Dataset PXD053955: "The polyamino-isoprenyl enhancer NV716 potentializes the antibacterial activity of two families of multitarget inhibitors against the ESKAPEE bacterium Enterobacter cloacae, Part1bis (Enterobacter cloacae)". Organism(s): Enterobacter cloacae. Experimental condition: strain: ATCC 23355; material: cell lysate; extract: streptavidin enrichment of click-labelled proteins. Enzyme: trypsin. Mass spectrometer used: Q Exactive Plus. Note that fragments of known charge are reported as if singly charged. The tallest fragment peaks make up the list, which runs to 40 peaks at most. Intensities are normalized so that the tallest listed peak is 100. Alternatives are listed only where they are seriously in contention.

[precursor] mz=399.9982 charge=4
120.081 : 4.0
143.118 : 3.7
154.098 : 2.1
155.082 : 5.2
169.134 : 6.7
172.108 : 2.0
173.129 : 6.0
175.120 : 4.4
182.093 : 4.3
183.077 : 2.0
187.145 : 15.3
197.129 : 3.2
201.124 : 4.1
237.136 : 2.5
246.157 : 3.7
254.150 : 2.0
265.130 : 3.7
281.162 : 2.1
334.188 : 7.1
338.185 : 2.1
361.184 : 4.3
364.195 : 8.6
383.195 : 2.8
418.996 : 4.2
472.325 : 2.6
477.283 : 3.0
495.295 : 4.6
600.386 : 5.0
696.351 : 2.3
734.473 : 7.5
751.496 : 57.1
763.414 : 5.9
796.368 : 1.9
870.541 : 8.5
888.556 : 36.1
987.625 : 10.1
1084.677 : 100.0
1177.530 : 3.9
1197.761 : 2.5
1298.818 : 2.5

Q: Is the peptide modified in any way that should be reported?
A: Modifications to report: none.

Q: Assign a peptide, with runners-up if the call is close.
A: QAVTIPVHPIIRPR
Certainty: 99%
Other candidates: -

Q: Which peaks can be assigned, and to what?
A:
- int. PV-CO, 169.13
- a2, 172.11
- int. VT-CO, 173.13
- y1, 175.12
- b2-H2O, 182.09
- b2-NH3, 183.08
- int. PV, 197.13
- int. VT, 201.12
- int. VH, 237.14
- b3-H2O, 281.16
- int. PVH, 334.19
- b4-NH3, 383.20
- b5-H2O, 495.30
- y6-NH3, 734.47
- y6, 751.50
- y7, 888.56
- y8, 987.63
- y9, 1084.68
- y10, 1197.76
- y11, 1298.82

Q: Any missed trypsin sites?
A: No site was missed.

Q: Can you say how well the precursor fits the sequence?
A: Calculated m/z: 399.9979; error: +0.8 ppm.

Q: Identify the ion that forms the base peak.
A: The ion y9 gives the peak at m/z 1084.677; it corresponds to the last 9 residues (PVHPIIRPR), charge 1+.

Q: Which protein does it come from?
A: PF03932 family protein CutC (cutC, A0A144GYA9), residues 48 to 61.